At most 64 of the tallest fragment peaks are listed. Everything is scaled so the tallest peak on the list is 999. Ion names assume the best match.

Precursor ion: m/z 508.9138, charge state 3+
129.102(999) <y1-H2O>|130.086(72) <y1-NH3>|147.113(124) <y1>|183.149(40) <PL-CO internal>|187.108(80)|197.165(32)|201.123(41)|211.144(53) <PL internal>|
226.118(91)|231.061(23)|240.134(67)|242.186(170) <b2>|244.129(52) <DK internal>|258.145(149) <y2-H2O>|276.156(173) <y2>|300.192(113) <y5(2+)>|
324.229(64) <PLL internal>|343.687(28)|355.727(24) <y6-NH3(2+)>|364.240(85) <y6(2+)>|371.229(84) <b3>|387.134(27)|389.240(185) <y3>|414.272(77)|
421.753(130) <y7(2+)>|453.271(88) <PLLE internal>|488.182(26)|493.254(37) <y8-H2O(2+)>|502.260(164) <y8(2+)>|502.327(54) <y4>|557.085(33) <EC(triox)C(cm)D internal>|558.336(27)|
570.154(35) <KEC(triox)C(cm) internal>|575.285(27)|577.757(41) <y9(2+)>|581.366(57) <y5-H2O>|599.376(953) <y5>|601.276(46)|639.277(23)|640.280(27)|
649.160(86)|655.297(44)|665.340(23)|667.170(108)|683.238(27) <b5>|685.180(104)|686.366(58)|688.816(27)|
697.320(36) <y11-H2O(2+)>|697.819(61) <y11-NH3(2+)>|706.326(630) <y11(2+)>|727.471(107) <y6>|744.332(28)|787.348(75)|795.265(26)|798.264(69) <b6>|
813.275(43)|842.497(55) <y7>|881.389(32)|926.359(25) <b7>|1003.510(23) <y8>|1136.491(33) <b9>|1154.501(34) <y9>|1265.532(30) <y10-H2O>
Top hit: LKEC(triox)C(cm)DKPLLEK (fairly high, 90%)
Mods: trioxidation on C4 and carboxymethylation on C5 | Calculated monoisotopic mass: 1523.7211 Da | Matched intensity: 80% | Backbone bonds with an ion: 11 of 11 | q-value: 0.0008 | Observed mass: 1523.720 Da

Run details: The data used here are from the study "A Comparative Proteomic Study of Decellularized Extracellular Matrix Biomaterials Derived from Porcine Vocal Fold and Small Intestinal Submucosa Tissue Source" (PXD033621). The biological source of the sample is Sus scrofa. The study compares the proteomes of decellularized extracellular matrix (dECM) biomaterials from two porcine tissue sources. Native vocal fold tissue, vocal fold dECM, and a commercial small intestinal submucosa dECM were each analysed in six runs. Recorded for this sample: material: small intestinal submucosa; treatment: decellularized (commercial). Cleaved with trypsin. Instrument for these spectra: Orbitrap Fusion.